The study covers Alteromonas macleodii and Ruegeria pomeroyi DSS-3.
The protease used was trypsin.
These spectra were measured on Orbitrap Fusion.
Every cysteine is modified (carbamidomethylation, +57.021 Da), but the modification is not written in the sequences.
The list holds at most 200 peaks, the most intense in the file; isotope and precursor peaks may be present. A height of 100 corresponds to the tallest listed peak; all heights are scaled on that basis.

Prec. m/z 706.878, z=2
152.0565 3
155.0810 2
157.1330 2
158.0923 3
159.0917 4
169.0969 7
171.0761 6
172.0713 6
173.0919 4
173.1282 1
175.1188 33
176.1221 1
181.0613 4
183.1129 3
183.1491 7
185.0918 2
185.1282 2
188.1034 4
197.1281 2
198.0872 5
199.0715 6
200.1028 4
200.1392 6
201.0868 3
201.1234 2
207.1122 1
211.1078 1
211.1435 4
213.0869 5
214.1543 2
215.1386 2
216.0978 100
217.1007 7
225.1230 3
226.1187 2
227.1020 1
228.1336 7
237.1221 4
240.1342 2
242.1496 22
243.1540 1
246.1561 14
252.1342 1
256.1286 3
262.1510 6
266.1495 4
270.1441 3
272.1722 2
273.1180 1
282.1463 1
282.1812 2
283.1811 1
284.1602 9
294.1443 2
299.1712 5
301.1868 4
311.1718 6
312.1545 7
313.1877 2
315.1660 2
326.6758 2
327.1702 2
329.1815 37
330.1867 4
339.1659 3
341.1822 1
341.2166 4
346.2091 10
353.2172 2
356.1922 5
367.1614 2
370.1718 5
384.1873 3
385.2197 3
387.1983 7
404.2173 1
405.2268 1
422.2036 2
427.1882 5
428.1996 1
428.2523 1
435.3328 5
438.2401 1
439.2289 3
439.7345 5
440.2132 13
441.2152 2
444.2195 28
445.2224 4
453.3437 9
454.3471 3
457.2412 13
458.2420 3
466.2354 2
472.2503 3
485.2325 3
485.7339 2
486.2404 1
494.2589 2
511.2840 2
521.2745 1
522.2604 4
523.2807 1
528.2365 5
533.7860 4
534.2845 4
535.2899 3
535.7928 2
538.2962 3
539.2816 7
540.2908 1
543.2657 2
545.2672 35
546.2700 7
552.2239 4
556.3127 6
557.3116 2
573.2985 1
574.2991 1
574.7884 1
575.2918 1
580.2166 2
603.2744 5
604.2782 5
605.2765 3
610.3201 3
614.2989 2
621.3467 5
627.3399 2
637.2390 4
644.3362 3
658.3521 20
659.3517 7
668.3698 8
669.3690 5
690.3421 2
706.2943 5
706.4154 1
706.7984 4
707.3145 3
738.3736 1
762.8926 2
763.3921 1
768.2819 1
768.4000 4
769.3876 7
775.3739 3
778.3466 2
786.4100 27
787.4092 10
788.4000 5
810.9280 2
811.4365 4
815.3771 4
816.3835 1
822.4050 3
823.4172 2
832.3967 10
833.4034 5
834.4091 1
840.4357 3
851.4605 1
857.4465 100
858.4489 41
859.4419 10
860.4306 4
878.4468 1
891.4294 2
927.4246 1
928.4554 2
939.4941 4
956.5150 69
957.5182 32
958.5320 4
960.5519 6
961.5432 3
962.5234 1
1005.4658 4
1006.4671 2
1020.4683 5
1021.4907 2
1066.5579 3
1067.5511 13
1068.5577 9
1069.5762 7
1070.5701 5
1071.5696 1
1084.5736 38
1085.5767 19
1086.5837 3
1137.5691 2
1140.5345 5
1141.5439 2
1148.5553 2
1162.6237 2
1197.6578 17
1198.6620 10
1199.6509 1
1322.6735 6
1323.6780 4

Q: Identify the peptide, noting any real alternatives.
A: TNLQVAQITGPDR
Est. probability: 99%

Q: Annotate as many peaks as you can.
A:
  175.1188 y_1
  387.1983 y_3
  444.2195 y_4
  545.2672 y_5
  658.3521 y_6
  786.4100 y_7
  857.4465 y_8
  956.5150 y_9
  1084.5736 y_10
  1197.6578 y_11
  216.0978 b_2
  329.1815 b_3
  457.2412 b_4
  556.3127 b_5
  627.3399 b_6
  158.0923 y_1-NH3
  273.1180 y_2-NH3
  370.1718 y_3-NH3
  528.2365 y_5-NH3
  768.4000 y_7-H2O
  769.3876 y_7-NH3
  939.4941 y_9-NH3
  1066.5579 y_10-H2O
  1067.5511 y_10-NH3
  533.7860 y_10-H2O++
  198.0872 b_2-H2O
  199.0715 b_2-NH3
  311.1718 b_3-H2O
  312.1545 b_3-NH3
  439.2289 b_4-H2O
  440.2132 b_4-NH3
  538.2962 b_5-H2O
  539.2816 b_5-NH3
  610.3201 b_6-NH3
  738.3736 b_7-NH3
  851.4605 b_8-NH3
  188.1034 a_2
  301.1868 a_3
  155.0810 internal GP
  185.0918 internal PD-CO
  197.1281 internal IT-H2O
  200.1028 internal AQ
  200.1392 internal NL-CO
  213.0869 internal PD
  214.1543 internal LQ-CO
  215.1386 internal IT
  228.1336 internal NL
  242.1496 internal LQ
  256.1286 internal TGP
  299.1712 internal QVA
  313.1877 internal AQI
  341.2166 internal LQV
  356.1922 internal NLQ
  176.1221 y_1 isotope
  217.1007 b_2 isotope
  243.1540 internal LQ isotope
  330.1867 b_3 isotope
  441.2152 b_4-NH3 isotope
  445.2224 y_4 isotope
  458.2420 b_4 isotope
  534.2845 y_10-H2O++ isotope
  546.2700 y_5 isotope
  557.3116 b_5 isotope
  659.3517 y_6 isotope
  787.4092 y_7 isotope
  858.4489 y_8 isotope
  957.5182 y_9 isotope
  1068.5577 y_10-NH3 isotope
  1085.5767 y_10 isotope
  1086.5837 y_10 2nd isotope
  1198.6620 y_11 isotope

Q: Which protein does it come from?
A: Diaminopimelate epimerase (dapF, Q5LX66, Ruegeria pomeroyi), residues 179 to 191.